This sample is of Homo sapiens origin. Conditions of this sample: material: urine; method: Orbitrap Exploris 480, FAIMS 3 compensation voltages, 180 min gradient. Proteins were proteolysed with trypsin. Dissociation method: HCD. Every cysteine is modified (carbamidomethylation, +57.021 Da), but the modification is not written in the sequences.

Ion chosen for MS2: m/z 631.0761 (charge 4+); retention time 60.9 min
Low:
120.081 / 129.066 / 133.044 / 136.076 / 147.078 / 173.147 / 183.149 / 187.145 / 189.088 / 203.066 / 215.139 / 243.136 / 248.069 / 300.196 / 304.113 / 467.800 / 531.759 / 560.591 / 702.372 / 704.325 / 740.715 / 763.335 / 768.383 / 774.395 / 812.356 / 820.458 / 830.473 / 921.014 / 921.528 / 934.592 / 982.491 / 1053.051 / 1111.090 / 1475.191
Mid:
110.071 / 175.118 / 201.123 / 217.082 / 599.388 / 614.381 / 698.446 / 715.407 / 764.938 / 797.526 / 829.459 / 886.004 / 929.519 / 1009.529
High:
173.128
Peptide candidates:
1. SLTDSCSLEVSDRHHVVPITLR (confident)
PTMs: only the fixed ones
Calculated mass: 2520.2755 Da
Error: -0.1 ppm
Explained intensity: 86%
Bond coverage: 15 of 21
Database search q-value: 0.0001
Source protein: FRAS1-related extracellular matrix protein 2 (FREM2, Q5SZK8)
Taxon: Homo sapiens
Order not fixed by the main ion series: S1-L2, S11-D12, R13-H14, P18-L21
Fragment matches:
- a2, 173.128
- y5, 599.388
- y14++, 829.459
- y13++, 764.938
- b2, 201.123
- y16++, 929.519
- imm. H, 110.071
- y12++, 715.407
- internal-TD, 217.082
- y6, 698.446
- y10++, 614.381
- y15++, 886.004
- y1, 175.118
- y17++, 1009.529
- y7, 797.526
- y18++, 1053.051
- y20+++, 774.395
- y18+++, 702.372
- y19+++, 740.715
- imm. C(cam), 133.044
- internal-LT, 215.139
- y16-NH3++, 921.014
- y8, 934.592
- y14-H2O++, 820.458
- y8++, 467.800
- internal-SC, 248.069
- y5++, 300.196
- internal-TDS, 304.113
- internal-DS, 203.066
- internal-LE, 243.136
- internal-LT-CO, 187.145
- internal-TD-CO, 189.088